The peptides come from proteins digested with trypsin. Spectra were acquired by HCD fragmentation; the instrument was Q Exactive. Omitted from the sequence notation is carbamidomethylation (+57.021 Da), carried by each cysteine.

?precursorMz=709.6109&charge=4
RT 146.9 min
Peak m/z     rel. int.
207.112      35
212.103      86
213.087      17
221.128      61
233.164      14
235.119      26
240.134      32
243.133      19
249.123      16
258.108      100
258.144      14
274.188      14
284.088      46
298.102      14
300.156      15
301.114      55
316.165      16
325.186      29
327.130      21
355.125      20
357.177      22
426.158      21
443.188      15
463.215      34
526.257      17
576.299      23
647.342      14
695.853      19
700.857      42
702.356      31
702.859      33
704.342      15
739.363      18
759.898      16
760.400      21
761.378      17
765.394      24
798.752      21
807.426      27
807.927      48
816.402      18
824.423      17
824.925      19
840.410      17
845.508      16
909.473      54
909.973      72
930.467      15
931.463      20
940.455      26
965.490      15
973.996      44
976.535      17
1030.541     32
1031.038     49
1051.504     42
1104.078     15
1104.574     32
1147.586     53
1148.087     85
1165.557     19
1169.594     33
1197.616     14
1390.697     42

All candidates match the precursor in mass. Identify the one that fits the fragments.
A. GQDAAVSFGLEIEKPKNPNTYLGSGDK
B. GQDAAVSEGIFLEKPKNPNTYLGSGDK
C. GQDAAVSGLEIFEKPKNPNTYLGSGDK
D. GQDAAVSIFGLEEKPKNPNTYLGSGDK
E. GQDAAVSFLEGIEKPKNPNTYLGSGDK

Candidate E, GQDAAVSFLEGIEKPKNPNTYLGSGDK. Tally of matched b and y ions: 17 for A, 16 for B, 16 for C, 17 for D and 19 for E.

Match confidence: 0.99
Peak identities: 240.134 = internal AVS-H2O; 258.108 = internal DAA; 258.144 = internal AVS; 284.088 = b3-NH3+; 300.156 = internal LEG; 301.114 = b3+; 355.125 = b4-NH3+; 357.177 = internal DAAV; 426.158 = b5-NH3+; 443.188 = b5+; 463.215 = y5+; 526.257 = y10++; 576.299 = y6+; 695.853 = y13++; 739.363 = y7+; 759.898 = y14++; 760.400 = y14++ 13C; 765.394 = y21+++; 824.423 = y15++; 824.925 = y15++ 13C; 840.410 = y8+; 909.473 = y17++; 909.973 = y17++ 13C; 965.490 = y18-NH3++; 973.996 = y18++; 1030.541 = y19++; 1031.038 = y19++ 13C; 1051.504 = y10+; 1104.078 = y20++; 1104.574 = y20++ 13C; 1147.586 = y21++; 1148.087 = y21++ 13C; 1165.557 = y11+; 1390.697 = y13+